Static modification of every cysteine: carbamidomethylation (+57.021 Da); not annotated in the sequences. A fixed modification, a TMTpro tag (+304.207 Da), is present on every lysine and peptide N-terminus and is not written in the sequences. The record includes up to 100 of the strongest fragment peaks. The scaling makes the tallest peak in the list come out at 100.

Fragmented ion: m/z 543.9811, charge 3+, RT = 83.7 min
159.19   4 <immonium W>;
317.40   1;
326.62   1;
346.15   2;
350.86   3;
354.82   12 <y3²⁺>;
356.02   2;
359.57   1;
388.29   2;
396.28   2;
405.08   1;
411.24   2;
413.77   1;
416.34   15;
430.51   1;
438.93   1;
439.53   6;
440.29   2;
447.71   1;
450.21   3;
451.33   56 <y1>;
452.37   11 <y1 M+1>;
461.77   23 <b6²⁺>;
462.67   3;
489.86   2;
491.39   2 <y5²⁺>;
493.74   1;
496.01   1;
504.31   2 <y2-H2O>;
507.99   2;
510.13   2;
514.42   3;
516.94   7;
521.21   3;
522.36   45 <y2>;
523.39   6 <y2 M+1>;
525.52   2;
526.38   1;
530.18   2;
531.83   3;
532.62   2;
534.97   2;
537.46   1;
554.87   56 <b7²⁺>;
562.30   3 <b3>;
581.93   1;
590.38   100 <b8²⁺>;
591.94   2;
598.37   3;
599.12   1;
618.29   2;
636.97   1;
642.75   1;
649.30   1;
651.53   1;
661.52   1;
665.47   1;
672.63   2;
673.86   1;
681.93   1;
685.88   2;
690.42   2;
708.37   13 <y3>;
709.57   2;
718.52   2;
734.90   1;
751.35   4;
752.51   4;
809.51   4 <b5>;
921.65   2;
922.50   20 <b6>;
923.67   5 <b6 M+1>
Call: SAVSCLWAK (confidence 0.99)
Molecular formula: C61[13C]14H122N14[15N]4O19S; Mass error: +0.6 ppm; Matched intensity: 75%; Backbone bonds with an ion: 6 of 8; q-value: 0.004

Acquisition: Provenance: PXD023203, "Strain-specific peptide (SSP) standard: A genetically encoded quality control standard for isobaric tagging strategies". The sample was prepared from Mus musculus. Sample conditions: material: liver; mixed channels: liver from 8 mouse strains (129S1/SvImJ, A/J, C57BL/6J, CAST/EiJ, NOD/ShiLtJ, NZO/HlLtJ, PWK/PhJ, WSB/EiJ). The proteins had been digested by trypsin. MS instrument: Orbitrap Eclipse | fragmentation: CID. Low-resolution MS/MS; allow 0.5 m/z on fragment masses.